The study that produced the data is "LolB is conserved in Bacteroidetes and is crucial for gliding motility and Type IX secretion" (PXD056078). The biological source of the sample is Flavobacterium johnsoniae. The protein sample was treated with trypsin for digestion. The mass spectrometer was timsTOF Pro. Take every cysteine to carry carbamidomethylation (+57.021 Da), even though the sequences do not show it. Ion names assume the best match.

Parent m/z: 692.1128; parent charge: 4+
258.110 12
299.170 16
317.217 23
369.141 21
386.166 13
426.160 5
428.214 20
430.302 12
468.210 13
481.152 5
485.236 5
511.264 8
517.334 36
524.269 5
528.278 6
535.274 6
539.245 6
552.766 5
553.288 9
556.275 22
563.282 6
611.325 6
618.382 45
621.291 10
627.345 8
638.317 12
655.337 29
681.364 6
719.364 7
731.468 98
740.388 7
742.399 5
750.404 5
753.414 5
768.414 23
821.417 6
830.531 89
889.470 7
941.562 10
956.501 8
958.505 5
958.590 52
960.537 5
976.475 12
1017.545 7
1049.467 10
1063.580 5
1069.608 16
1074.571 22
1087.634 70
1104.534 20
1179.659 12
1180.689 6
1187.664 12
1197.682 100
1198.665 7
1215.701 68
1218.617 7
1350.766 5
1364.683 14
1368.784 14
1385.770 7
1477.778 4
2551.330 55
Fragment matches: y6+ = 719.364 | y9+ = 976.475 | y11+ = 1104.534 | y11++ = 552.766 | y13+ = 1364.683 | y14+ = 1477.778 | y24+ = 2551.330
Proposed sequence: DVAISRPFAPAYIFLGAGAENSNKEK
Confidence in the match: possible
Could also be: none in contention
Measured neutral mass: 2764.422 Da